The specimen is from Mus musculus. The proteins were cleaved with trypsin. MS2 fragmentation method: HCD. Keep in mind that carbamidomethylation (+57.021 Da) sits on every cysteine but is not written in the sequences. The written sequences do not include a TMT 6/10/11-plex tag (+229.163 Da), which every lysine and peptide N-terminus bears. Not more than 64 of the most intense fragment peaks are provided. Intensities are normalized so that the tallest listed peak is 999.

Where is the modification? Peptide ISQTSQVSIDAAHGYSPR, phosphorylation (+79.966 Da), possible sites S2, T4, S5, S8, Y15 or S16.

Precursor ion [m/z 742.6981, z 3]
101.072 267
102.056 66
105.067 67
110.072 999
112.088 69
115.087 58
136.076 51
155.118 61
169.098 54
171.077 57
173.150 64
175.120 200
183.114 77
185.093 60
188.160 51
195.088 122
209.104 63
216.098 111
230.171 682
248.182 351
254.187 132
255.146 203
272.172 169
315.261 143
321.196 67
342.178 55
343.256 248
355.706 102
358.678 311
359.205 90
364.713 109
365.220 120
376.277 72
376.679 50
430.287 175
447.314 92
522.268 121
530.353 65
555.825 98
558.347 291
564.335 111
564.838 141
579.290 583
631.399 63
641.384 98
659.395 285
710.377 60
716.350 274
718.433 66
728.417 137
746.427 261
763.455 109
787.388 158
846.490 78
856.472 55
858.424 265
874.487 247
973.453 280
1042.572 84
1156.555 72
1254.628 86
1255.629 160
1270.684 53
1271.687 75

S8, not S5, is consistent with b5 at 746.427 and b6 at 874.487. The assignment to S8 agrees with b4 at 659.395, b5 at 746.427 and b6 at 874.487, while the assignment to T4 does not. Judged by b3 at 558.347, b4 at 659.395 and b5 at 746.427, the fit is to S8 and not to S2. The answer is S8, corresponding to ISQTSQVS[Phospho]IDAAHGYSPR.

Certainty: 0.99
Annotation:
175.12 y1
272.17 y2
359.21 y3
522.27 y4
579.29 y5
716.35 y6
358.68 y6²⁺
787.39 y7
858.42 y8
973.45 y9
343.26 b1
430.29 b2
558.35 b3
659.40 b4
746.43 b5
874.49 b6
255.15 y2-NH3
342.18 y3-NH3
1254.63 y12-H3PO4
641.38 b4-H2O
728.42 b5-H2O
856.47 b6-H2O
1042.57 b8-H3PO4
1270.68 b10-H3PO4
315.26 a1
530.35 a3
631.40 a4
718.43 a5
846.49 a6
185.09 internal SP
195.09 internal HG
209.10 internal AH
216.10 internal SQ
101.07 immonium Q
110.07 immonium H
112.09 immonium R-NH3
136.08 immonium Y
230.17 whole tag
1271.69 b10-H3PO4+i